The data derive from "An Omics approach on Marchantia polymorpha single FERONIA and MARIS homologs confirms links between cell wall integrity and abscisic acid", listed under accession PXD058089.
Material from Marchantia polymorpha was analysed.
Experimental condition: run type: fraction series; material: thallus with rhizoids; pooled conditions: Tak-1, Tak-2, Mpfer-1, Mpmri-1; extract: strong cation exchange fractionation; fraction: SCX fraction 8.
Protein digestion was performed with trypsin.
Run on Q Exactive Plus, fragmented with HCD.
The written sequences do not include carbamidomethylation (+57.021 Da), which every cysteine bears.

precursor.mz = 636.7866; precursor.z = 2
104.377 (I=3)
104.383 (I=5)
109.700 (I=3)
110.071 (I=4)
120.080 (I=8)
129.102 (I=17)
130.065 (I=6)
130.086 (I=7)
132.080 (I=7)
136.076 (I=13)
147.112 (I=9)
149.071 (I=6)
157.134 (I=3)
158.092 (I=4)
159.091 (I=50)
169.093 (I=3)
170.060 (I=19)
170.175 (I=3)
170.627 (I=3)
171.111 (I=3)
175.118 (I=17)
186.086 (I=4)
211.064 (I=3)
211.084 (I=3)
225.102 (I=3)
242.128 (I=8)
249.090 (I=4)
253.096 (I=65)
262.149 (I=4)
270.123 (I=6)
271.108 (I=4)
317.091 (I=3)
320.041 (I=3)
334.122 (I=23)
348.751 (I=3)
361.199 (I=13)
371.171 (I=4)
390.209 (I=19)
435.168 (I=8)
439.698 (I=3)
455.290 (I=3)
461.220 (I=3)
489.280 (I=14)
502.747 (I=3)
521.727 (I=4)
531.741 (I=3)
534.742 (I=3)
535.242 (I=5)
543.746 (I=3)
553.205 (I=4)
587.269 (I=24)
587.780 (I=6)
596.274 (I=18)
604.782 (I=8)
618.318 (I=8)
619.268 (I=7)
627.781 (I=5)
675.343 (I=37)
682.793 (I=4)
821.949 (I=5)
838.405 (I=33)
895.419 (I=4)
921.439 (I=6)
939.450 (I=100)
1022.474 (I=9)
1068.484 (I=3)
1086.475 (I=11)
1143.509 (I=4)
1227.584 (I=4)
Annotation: 136.076: immonium Y; 158.092: y1-NH3; 159.091: immonium W; 175.118: y1; 249.090: int. M[+15.9949]T; 262.149: y2; 270.123: b2-CH4SO; 334.122: b2; 371.171: b3-CH4SO; 390.209: y4; 435.168: b3; 461.220: y9-H2O^2; 489.280: y5; 534.742: y10-H2O^2; 543.746: y10^2; 604.782: precursor-CH4SO^2; 618.318: y6; 627.781: precursor-H2O^2; 675.343: y7; 838.405: y8; 921.439: y9-H2O; 939.450: y9; 1068.484: y10-H2O; 1086.475: y10
Call: WM[+15.9949]TYGEVGASR, confident
Modified residues: oxidation on M2; Molecular formula: C55H81N15O18S; Share of listed intensity explained: 54%; Backbone bonds with an ion: 9 of 10; Source protein: Long-chain-fatty-acid--CoA ligase (AXG93_960s1340, A0A176VG60); Precursor neutral mass: 1271.559 Da